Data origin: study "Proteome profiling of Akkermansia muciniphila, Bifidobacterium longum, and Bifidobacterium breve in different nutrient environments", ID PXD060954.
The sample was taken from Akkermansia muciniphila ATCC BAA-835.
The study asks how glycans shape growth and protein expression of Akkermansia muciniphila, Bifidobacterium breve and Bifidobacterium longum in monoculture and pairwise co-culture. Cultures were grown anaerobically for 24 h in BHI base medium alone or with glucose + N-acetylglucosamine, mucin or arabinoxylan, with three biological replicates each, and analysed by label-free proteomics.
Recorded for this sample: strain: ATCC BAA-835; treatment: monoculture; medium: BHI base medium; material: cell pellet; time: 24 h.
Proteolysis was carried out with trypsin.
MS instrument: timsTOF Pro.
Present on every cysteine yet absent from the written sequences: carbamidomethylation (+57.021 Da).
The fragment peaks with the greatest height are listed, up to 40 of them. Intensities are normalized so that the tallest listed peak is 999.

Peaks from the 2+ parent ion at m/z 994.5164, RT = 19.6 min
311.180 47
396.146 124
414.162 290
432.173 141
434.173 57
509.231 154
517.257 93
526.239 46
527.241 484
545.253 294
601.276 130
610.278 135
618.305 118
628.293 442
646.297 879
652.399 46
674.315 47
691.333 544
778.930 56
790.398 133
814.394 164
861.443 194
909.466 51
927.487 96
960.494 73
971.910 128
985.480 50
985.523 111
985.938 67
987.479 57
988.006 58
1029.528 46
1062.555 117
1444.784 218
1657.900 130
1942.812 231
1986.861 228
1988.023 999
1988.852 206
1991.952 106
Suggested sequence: DGGTTITPALTVAVSQDVSR
Match probability: 99%
Mods: none
Chemical formula: C83H142N24O32
Theoretical neutral mass: 1987.0222 Da
Protein: Outer membrane autotransporter barrel domain protein (Amuc_0687, B2UPY9)
Taxon: Akkermansia muciniphila
Observed mass: 1987.018 Da
Termini: one end was not made by the enzyme
Order taken from the database: D1-T4, P8-A9, S15-R20
Annotated peaks: 1988.023: parent, 646.297: b7, 691.333: y6, 527.241: b6-18, 628.293: b7-18, 545.253: b6, 414.162: b5-18, 861.443: y8, 814.394: b9, 432.173: b5, 790.398: y7, 1657.900: y16, 618.305: a7, 985.523: parent-18(2+), 927.487: b10, 517.257: a6, 960.494: y9, 778.930: y15(2+), 909.466: b10-18, 674.315: y6-17